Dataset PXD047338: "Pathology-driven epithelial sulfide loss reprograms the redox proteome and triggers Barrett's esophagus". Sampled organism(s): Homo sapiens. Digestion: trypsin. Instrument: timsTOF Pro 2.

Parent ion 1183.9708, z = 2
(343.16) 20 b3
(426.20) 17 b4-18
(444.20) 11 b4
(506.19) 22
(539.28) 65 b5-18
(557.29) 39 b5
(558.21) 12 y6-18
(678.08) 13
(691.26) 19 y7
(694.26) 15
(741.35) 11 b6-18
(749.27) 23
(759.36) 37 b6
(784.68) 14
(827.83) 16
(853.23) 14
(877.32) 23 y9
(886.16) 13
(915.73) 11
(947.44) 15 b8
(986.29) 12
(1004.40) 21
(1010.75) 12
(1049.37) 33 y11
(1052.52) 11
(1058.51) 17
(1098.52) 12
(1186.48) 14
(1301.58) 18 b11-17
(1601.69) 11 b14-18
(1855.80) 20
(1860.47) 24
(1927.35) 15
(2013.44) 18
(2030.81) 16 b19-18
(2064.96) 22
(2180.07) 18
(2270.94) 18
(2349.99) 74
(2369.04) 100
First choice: DNLTLW[Oxidation]TSENQGDEGDAGEGEN (confidence 0.40)
Precursor neutral mass: 2365.927 Da